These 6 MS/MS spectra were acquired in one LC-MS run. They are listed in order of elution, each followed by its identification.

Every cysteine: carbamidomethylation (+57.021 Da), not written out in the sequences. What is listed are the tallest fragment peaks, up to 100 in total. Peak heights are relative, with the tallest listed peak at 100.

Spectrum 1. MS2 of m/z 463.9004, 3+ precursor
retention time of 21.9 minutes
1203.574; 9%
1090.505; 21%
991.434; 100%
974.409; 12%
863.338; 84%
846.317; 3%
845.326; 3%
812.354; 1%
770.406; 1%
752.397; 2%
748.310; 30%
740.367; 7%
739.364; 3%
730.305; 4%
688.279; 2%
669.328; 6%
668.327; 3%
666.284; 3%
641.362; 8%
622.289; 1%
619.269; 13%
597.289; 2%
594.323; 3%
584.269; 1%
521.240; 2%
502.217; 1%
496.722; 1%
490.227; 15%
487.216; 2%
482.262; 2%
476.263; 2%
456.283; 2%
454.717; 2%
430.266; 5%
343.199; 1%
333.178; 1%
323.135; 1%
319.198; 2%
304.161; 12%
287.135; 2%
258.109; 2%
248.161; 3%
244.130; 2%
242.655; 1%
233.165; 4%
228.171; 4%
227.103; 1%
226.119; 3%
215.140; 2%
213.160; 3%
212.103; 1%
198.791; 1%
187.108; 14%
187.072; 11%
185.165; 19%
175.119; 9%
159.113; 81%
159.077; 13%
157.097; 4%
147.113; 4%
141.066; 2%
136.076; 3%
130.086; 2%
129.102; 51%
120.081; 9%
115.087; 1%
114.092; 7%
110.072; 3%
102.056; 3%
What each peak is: 175.119 is y1 +R, 304.161 is y2 +E, 490.227 is y4 +GE, 619.269 is y5 +E, 748.310 is y6 +E, 863.338 is y7 +D, 991.434 is y8 +K, 1090.505 is y9 +V, 187.108 is b2 +SV, 287.135 is y2-NH3, 730.305 is y6-H2O, 845.326 is y7-H2O, 846.317 is y7-NH3, 974.409 is y8-NH3, 487.216 is y8-H2O(2+), 159.113 is a2, 185.165 is internal-VI-CO, 213.160 is internal-VI, 228.171 is internal-VK, 244.130 is internal-KD, 343.199 is internal-VKD, 456.283 is internal-IVKD, 502.217 is internal-KDEE, 102.056 is imm. E
Sequence: SVIVKDEEGEER (99%)
Modified residues: none | Protein: DNA-directed RNA polymerase subunit beta (rpoB, A0A0B7GX19) | Residues the ladder does not order: S1-V2, G9-E10
Likely co-fragmented peptide: DAAADYATK, charge 2, m/z 463.22; its peaks: 147.113 is y1, 187.072 is b2, 248.161 is y2, 258.109 is b3, 319.198 is y3, 482.262 is y4, 597.289 is y5, 668.327 is y6, 739.364 is y7

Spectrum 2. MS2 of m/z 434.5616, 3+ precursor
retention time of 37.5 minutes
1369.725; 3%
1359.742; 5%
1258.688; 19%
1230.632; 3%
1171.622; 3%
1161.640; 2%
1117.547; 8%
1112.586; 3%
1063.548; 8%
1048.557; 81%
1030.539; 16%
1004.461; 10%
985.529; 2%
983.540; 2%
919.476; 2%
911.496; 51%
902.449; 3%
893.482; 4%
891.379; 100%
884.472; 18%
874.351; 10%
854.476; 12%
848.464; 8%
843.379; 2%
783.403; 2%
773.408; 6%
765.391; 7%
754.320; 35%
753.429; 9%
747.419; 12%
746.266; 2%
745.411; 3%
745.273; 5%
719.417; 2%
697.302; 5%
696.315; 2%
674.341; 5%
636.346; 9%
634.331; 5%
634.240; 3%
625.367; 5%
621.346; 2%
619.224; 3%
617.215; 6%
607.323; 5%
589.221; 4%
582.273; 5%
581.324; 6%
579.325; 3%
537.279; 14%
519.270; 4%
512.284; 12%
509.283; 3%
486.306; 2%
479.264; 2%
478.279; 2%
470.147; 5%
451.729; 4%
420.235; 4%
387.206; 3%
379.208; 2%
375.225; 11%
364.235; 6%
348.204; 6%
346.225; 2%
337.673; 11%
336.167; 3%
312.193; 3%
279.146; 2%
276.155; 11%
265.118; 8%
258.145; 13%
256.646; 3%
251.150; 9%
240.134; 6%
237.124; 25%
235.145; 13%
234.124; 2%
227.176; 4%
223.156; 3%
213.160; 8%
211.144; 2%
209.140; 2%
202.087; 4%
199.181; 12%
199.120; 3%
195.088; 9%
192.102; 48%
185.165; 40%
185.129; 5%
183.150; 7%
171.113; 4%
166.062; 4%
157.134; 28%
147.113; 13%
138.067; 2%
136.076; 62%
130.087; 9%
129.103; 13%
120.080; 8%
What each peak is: 147.113 is y1 +K, 582.273 is y4 +CFQ, 697.302 is y5 +D, 754.320 is y6 +G, 891.379 is y7 +H, 1004.461 is y8 +I, 1117.547 is y9 +L, 1230.632 is y10 +L, 185.129 is b2 +AL, 129.103 is y1-H2O, 130.087 is y1-NH3, 258.145 is y2-NH3, 874.351 is y7-NH3, 157.134 is a2, 364.235 is internal-LIH, 470.147 is internal-HGDC, 120.080 is imm. F
Sequence: ALLIHGDCFQK (99%)
Modified residues: only the fixed ones | Protein: Methyltransferase (FUT82_07570, A0A0B7H050) | Residues the ladder does not order: C8-Q10
Likely co-fragmented peptide: IVYTPLHGTGALHVEK, charge 4, m/z 434.49; its peaks: 213.160 is b2, 276.155 is y2, 375.225 is y3, 512.284 is y4, 625.367 is y5, 753.429 is y7, 854.476 is y8, 911.496 is y9, 1048.557 is y10, 1161.640 is y11, 1258.688 is y12, 1359.742 is y13

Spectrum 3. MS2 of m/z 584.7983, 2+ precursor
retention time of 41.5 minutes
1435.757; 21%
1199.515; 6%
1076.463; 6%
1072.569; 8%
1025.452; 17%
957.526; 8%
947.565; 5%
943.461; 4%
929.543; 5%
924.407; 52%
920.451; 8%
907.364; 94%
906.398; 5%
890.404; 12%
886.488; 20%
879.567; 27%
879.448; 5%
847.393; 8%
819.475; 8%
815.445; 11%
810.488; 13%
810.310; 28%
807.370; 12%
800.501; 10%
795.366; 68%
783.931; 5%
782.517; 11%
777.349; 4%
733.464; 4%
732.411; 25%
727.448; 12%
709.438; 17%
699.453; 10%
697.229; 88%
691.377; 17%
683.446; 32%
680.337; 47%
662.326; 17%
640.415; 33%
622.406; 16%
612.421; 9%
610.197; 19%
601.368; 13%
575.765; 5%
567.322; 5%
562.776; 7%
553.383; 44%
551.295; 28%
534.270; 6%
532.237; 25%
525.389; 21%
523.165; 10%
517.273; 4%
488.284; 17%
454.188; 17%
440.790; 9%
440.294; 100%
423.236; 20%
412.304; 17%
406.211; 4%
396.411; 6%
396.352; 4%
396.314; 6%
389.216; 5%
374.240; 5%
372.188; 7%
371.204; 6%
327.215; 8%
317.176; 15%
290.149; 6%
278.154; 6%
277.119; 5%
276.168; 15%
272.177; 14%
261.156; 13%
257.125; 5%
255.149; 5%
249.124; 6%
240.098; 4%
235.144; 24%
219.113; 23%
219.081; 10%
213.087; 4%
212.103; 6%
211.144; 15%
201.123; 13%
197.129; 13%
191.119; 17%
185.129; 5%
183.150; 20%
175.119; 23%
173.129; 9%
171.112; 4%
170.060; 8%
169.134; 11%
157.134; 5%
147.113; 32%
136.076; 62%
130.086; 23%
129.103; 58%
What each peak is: 147.113 is y1 +K, 261.156 is y2 +N, 389.216 is y3 +Q, 488.284 is y4 +V, 601.368 is y5 +L, 732.411 is y6 +M, 879.448 is y7 +M(+15.99), 219.113 is b2 +FA, 290.149 is b3 +A, 129.103 is y1-H2O, 130.086 is y1-NH3, 371.204 is y3-H2O, 372.188 is y3-NH3, 815.445 is y7-CH4SO, 886.488 is y8-CH4SO, 957.526 is y9-CH4SO, 191.119 is a2
Sequence: FAAM(+15.99)MLVQNK (90%)
Modified residues: oxidation on M4 | Residues the ladder does not order: F1-A2
Likely co-fragmented peptide: RGIIISSTEDEQFTR, charge 3, m/z 584.64; its peaks: 175.119 is y1, 276.168 is y2, 327.215 is b3, 423.236 is y3, 551.295 is y4, 553.383 is b5, 640.415 is b6, 680.337 is y5, 727.448 is b7, 795.366 is y6, 924.407 is y7, 1025.452 is y8, 1072.569 is b10, 1199.515 is y10

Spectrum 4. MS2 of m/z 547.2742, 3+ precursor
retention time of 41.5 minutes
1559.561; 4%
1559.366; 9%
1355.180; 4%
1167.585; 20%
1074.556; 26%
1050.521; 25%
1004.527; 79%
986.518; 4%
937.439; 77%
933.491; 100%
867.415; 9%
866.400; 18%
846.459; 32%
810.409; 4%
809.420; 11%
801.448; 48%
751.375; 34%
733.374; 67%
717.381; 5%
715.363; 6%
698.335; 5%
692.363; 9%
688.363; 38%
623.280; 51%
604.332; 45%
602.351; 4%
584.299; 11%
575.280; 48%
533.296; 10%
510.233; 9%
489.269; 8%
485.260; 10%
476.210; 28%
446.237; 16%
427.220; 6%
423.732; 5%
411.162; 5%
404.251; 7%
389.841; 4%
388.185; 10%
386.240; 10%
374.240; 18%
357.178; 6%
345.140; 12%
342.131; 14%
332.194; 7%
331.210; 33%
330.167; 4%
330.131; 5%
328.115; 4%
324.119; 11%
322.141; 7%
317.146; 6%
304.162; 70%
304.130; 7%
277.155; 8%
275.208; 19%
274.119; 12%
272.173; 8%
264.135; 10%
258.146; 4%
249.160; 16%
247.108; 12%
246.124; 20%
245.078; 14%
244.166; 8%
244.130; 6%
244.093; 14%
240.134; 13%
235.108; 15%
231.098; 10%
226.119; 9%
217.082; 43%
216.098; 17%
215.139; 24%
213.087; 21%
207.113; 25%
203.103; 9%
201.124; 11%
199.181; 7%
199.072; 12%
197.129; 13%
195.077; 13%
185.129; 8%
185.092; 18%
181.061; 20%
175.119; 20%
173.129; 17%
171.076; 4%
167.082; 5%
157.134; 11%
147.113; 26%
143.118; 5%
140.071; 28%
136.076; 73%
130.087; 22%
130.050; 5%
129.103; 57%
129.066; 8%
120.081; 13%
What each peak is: 147.113 is y1 +K, 275.208 is y2 +K, 404.251 is y3 +E, 533.296 is y4 +E, 604.332 is y5 +A, 733.374 is y6 +E, 846.459 is y7 +L, 423.732 is y7(2+), 933.491 is y8 +S, 1004.527 is y9 +A, 1167.585 is y10 +Y, 584.299 is y10(2+), 231.098 is b2 +ET, 129.103 is y1-H2O, 130.087 is y1-NH3, 386.240 is y3-H2O, 258.146 is y4-H2O(2+), 715.363 is y6-H2O, 986.518 is y9-H2O, 213.087 is b2-H2O, 342.131 is b3-H2O, 203.103 is a2, 304.130 is internal-YAS-H2O, 322.141 is internal-YAS, 330.131 is internal-EAE, 330.167 is internal-SLE, 136.076 is imm. Y
Sequence: ETEIYASLEAEEKK (99%)
Modified residues: none | Protein: Alanine--tRNA ligase (alaS, A0A0B7GYM9) | Residues the ladder does not order: E1-T2, E3-I4
Likely co-fragmented peptide: DETNEIADKFGDER, charge 3, m/z 546.91; its peaks: 175.119 is y1, 245.078 is b2, 304.162 is y2, 476.210 is y4, 623.280 is y5, 751.375 is y6, 866.400 is y7, 937.439 is y8, 1050.521 is y9

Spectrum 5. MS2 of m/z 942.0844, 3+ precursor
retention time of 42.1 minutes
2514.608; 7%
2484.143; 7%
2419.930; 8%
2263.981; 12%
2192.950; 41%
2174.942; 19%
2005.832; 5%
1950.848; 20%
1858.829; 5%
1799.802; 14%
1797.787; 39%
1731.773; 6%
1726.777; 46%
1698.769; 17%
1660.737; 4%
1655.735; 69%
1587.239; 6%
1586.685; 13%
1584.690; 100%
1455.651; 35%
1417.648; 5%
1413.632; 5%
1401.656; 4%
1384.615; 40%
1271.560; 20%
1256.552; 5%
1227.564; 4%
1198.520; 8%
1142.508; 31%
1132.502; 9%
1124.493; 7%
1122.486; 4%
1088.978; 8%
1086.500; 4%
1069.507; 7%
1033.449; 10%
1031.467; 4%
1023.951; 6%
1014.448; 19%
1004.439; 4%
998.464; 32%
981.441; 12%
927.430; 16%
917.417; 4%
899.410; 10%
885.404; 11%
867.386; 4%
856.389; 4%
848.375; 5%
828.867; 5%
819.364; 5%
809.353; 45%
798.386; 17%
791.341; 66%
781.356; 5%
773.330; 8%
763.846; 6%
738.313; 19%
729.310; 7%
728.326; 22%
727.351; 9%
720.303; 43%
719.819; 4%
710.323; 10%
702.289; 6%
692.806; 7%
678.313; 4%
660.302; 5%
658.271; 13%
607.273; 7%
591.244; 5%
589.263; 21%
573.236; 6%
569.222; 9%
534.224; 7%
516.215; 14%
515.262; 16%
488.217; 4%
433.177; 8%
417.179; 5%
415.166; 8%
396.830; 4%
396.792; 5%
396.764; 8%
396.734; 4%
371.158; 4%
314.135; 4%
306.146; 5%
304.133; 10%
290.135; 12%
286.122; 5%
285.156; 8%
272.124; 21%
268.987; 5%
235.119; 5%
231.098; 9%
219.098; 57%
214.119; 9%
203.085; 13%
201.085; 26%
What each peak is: 219.098 is y2 +AE, 290.135 is y3 +A, 203.085 is b2 +MA, 304.133 is b3 +T, 433.177 is b4 +E, 534.224 is b5 +T, 591.244 is b6 +G, 738.313 is b7 +F, 809.353 is b8 +A, 1122.486 is b11 +PSE, 1950.848 is b19, 1004.439 is b20(2+) +G, 2192.950 is b22 +GQ, 2263.981 is b23 +A, 1132.502 is b23(2+), 201.085 is y2-H2O, 272.124 is y3-H2O, 856.389 is y10-H2O, 286.122 is b3-H2O, 415.166 is b4-H2O, 516.215 is b5-H2O, 573.236 is b6-H2O, 720.303 is b7-H2O, 791.341 is b8-H2O, 1023.951 is b21-H2O(2+), 2174.942 is b22-H2O, 710.323 is a7, 781.356 is a8, 214.119 is internal-AAA, 285.156 is internal-AAAA, 306.146 is internal-TGF, 314.135 is internal-PSE, 371.158 is internal-PSEG
Sequence: MATETGFAPSEGSEAAREQGGQAEAAAAE (99%)
Modified residues: none | Protein: Flagellar filament outer layer protein (flaA, A0A0B7GZY3) | Residues the ladder does not order: M1-A2, P9-E11, G12-Q19, G21-Q22, E24-A26, A28-E29

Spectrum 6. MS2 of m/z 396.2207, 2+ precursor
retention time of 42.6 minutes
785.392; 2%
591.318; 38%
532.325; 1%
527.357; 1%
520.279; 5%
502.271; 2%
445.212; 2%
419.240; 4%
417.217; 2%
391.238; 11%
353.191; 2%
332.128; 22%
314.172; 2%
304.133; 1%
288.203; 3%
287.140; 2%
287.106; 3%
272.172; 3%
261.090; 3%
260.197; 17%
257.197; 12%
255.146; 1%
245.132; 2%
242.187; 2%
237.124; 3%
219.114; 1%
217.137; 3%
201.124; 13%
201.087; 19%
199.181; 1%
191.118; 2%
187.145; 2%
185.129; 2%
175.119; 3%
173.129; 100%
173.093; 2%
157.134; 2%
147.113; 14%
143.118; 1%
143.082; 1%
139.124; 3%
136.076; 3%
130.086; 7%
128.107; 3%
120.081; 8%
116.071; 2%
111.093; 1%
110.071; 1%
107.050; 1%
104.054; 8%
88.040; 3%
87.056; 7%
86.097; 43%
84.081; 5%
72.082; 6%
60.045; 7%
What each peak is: 147.113 is y1 +K, 260.197 is y2 +L, 391.238 is y3 +M, 520.279 is y4 +E, 591.318 is y5 +A, 201.124 is b2 +SL, 130.086 is y1-NH3, 242.187 is y2-H2O, 502.271 is y4-H2O, 60.045 is a1, 173.129 is a2, 157.134 is internal-LA-CO, 173.093 is internal-AE-CO, 185.129 is internal-LA, 201.087 is internal-AE, 217.137 is internal-ML-CO, 245.132 is internal-ML, 261.090 is internal-EM, 314.172 is internal-LAE, 332.128 is internal-AEM, 445.212 is internal-LAEM, 84.081 is imm. K-NH3, 86.097 is imm. L/I, 104.054 is imm. M
Sequence: SLAEMLK (99%)
Modified residues: none | Protein: Uncharacterized protein (FUT82_13770, A0A0B7GQJ2) | Residues the ladder does not order: S1-L2

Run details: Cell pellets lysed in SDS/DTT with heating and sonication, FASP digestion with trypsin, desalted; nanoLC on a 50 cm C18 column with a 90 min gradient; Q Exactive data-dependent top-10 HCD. The sample: organism: Treponema phagedenis; material: cell pellet. Protein digestion was performed with trypsin. Instrument used: Q Exactive.